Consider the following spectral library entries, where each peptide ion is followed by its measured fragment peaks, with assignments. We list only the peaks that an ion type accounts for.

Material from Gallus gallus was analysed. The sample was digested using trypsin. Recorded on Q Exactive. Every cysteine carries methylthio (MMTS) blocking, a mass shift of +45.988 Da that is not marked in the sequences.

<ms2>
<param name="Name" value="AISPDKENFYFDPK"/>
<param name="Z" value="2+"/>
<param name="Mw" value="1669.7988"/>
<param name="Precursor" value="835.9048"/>
<mz>244.166 129.102 147.113 1427.657 743.846 700.330 1399.652 827.388 120.081 272.160 136.076 1486.669 731.336 930.436 300.118 428.211 359.192 1002.485 669.322 1410.604 855.421 741.381 723.361 584.267 470.223 816.380</mz>
<intensity>999 251 209 135 119 91 77 71 64 53 52 45 43 39 37 36 35 35 34 32 29 29 29 25 22 20</intensity>
<ion>"y2" "y1-H2O" "y1" "b12" "y12²⁺" "y11²⁺" "y11" "p-NH3²⁺" "immonium F" "b3" "immonium Y" "y12" "internal PDKENF" "y7" "internal SPD" "b8²⁺" "y3" "b9" "y5" "b12-NH3" "b8" "b7" "b7-H2O" "internal PDKEN" "internal PDKE" "y6"</ion>
</ms2>
Assignment confidence: high

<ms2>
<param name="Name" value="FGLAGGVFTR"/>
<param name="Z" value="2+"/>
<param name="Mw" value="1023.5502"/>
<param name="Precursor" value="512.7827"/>
<mz>120.081 707.384 636.347 205.097 175.118 877.490 820.472 171.113 318.182 579.327 177.102 214.120 406.210 423.233 259.141 112.087</mz>
<intensity>999 552 462 243 214 194 102 97 90 84 56 54 48 42 35 27</intensity>
<ion>"immonium F" "y7" "y6" "b2" "y1" "y9" "y8" "internal GL" "b3" "y5" "a2" "internal GGV" "y3-NH3" "y3" "y2-NH3" "immonium R-NH3"</ion>
</ms2>
Assignment confidence: high

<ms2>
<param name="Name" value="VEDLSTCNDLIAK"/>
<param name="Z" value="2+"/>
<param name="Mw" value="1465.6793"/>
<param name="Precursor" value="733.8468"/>
<mz>201.124 344.146 229.118 1010.465 923.435 1238.570 822.386 147.113 218.150 102.054 331.231 444.318 480.125</mz>
<intensity>999 984 676 601 324 319 230 225 221 169 162 143 82</intensity>
<ion>"a2" "b3" "b2" "y9" "y8" "y11" "y7" "y1" "y2" "immonium E" "y3" "y4" "internal TCND"</ion>
</ms2>
Assignment confidence: high

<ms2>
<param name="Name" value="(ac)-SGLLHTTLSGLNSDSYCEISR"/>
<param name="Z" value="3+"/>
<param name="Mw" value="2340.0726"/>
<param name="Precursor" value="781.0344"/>
<mz>136.076 110.072 903.365 653.269 991.511 1105.428 816.332 1018.392 1219.458 102.054 1009.528 651.345 752.385 550.295 375.231 844.891</mz>
<intensity>999 850 477 395 388 333 316 266 260 241 221 187 179 178 176 172</intensity>
<ion>"immonium Y" "immonium H" "y7" "y5" "b10-H2O" "y9" "y6" "y8" "y10" "a1" "b10" "b6" "b7" "b5" "y3" "b16²⁺"</ion>
</ms2>
Assignment confidence: high